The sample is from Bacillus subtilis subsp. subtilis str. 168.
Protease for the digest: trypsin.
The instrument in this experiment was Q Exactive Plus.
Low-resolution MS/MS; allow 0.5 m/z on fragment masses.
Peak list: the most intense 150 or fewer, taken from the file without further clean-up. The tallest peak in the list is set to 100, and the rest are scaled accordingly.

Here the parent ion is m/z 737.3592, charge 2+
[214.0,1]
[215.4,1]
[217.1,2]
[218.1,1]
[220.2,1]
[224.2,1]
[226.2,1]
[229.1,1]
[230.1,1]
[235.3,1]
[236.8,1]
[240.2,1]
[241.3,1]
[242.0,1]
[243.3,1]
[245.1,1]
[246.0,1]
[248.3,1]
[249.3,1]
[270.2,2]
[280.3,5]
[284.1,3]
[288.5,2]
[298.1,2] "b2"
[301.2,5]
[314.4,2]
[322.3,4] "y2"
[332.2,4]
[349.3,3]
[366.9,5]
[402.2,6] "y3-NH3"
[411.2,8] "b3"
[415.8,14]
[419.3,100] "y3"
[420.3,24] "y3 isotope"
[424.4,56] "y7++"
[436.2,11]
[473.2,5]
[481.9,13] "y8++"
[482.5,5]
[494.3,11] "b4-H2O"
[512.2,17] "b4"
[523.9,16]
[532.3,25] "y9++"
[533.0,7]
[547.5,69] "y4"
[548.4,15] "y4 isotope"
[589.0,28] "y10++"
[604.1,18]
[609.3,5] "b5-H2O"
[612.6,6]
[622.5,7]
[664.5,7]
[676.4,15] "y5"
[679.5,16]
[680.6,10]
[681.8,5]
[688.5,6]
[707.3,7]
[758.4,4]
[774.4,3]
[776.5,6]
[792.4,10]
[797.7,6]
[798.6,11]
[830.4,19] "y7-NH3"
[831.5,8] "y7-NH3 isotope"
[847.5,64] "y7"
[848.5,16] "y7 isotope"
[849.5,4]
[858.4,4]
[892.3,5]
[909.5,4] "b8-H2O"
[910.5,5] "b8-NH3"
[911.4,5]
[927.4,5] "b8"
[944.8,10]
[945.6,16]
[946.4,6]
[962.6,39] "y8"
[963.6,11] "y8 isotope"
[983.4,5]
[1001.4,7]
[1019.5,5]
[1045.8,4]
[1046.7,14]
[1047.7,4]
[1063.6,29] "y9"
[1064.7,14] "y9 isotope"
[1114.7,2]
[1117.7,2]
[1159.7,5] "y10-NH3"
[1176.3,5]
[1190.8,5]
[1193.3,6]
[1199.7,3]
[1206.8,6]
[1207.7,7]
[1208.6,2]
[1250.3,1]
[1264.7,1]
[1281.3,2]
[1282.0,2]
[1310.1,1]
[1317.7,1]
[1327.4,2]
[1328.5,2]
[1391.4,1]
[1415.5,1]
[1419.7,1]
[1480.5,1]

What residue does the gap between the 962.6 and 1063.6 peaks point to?
Between the peaks lies a gap of 101.0, matching threonine (T), for which the residue mass is 101.0.

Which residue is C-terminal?
R, arginine.

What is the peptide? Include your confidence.
[Gln->pyro-Glu]-QWLTDNGEKPFR 0.99

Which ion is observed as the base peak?
m/z 419.3 is due to y3, that is, the last 3 residues (PFR), charge 1+.